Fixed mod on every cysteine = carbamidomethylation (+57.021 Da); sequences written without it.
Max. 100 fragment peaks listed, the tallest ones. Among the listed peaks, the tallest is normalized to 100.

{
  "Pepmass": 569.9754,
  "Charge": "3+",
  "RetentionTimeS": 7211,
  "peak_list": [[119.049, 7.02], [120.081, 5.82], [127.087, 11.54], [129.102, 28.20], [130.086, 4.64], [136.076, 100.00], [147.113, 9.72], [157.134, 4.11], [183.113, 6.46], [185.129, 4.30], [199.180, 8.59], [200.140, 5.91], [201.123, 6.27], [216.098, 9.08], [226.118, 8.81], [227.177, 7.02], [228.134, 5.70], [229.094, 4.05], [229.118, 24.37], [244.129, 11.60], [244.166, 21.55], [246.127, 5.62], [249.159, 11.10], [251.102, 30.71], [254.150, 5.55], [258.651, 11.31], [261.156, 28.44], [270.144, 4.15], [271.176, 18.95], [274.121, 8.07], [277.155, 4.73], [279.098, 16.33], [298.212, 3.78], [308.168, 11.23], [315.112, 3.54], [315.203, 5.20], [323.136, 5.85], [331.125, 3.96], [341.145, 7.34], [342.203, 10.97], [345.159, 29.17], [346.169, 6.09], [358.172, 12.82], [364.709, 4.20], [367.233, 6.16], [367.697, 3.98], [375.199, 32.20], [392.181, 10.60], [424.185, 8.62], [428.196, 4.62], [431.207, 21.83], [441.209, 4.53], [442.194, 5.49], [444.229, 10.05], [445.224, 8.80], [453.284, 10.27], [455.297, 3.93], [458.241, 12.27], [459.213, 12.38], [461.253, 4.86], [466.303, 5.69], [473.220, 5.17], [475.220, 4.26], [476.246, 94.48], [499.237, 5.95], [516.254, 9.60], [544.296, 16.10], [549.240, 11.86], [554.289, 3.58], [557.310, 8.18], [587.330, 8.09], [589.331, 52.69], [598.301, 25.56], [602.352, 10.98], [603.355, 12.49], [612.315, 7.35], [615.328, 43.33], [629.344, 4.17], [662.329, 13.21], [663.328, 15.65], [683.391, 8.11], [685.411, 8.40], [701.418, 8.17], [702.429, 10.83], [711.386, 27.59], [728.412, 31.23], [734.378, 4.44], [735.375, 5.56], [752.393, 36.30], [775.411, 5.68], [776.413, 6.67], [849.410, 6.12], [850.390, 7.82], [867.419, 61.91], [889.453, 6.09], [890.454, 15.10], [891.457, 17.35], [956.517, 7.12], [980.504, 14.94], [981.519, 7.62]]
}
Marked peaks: 147.113 (y1 +K), 261.156 (y2 +N), 375.199 (y3 +N), 476.246 (y4 +T), 589.331 (y5 +L), 752.393 (y6 +Y), 867.419 (y7 +D), 980.504 (y8 +L), 271.176 (b2 +(carb)-VK), 431.207 (b3 +C), 544.296 (b4 +L), 615.328 (b5 +A), 308.168 (b5^2), 728.412 (b6 +L), 364.709 (b6^2), 956.517 (b8 +LD), 129.102 (y1-18), 130.086 (y1-17), 244.129 (y2-17), 358.172 (y3-17), 734.378 (y6-18), 367.697 (y6-18^2), 849.410 (y7-18), 850.390 (y7-17), 254.150 (b2-17), 127.087 (b2-18^2), 598.301 (b5-17), 711.386 (b6-17), 587.330 (a5), 157.134 (LA-28 internal), 185.129 (LA internal), 199.180 (LL-28 internal), 201.123 (LD-28 internal), 216.098 (TN internal), 227.177 (LL internal), 229.094 (NN internal), 229.118 (LD internal), 246.127 (CL-28 internal), 249.159 (YL-28 internal), 251.102 (DY-28 internal), 274.121 (CL internal), 277.155 (YL internal), 279.098 (DY internal), 298.212 (LAL internal), 342.203 (LLD internal), 345.159 (CLA internal), 392.181 (LDY internal), 458.241 (CLAL internal), 136.076 (immonium Y)
Call: (carb)-VKCLALLDYLTNNK
Est. probability: 0.85
Other possibilities: -
Modified residues: carbamylation on the N-terminus | Precursor error: +1.1 ppm | Backbone bonds with an ion: 12 of 13 | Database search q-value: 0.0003 | Neutral mass: 1706.904 Da

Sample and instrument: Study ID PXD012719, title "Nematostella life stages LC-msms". Origin (species): Nematostella vectensis. Cleavage enzyme: trypsin. MS instrument: Q Exactive | fragmentation: HCD.